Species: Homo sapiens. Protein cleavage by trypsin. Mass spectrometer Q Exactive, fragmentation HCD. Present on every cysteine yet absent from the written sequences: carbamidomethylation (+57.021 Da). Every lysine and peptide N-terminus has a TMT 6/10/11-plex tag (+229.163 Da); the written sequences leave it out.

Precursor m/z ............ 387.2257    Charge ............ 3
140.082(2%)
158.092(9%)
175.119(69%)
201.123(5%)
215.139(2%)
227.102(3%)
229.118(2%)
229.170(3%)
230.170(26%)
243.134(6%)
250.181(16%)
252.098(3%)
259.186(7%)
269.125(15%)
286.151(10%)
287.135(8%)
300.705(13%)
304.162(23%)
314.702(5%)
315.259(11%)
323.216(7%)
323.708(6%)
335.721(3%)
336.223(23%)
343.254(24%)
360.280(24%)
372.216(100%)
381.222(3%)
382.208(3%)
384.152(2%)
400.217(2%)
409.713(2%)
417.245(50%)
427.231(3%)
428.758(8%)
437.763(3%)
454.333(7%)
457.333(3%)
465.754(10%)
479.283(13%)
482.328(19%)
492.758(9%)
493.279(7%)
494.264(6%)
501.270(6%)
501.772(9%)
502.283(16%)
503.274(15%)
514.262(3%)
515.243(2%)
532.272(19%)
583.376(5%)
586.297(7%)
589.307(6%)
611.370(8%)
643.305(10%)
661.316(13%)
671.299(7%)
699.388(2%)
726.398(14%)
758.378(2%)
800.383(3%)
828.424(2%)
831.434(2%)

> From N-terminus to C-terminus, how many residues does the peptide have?
7 residues long.

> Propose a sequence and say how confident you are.
LREDLER (99%)

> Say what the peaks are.
175.12 y1 | 304.16 y2 | 417.25 y3 | 532.27 y4 | 661.32 y5 | 343.25 b1 | 250.18 b2 2+ | 314.70 b3 2+ | 372.22 b4 2+ | 428.76 b5 2+ | 493.28 b6 2+ | 158.09 y1-NH3 | 286.15 y2-H2O | 287.14 y2-NH3 | 400.22 y3-NH3 | 514.26 y4-H2O | 515.24 y4-NH3 | 643.31 y5-H2O | 800.38 y6-NH3 | 482.33 b2-NH3 | 611.37 b3-NH3 | 726.40 b4-NH3 | 315.26 a1 | 381.22 precursor-H2O 3+ | 201.12 DL-CO internal | 215.14 LE-CO internal | 229.12 DL internal | 243.13 LE internal | 230.17 whole tag

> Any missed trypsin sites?
1, located after R2.

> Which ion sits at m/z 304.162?
Ion: y2. m/z: 304.162. Corresponds to the last 2 residues (ER), charge 1+.

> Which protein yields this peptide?
Small ribosomal subunit protein uS13 (RPS18, P62269), residues 107 to 113; it is shared, with other genes numbering 1.

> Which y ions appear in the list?
y1, y2, y3, y4 and y5.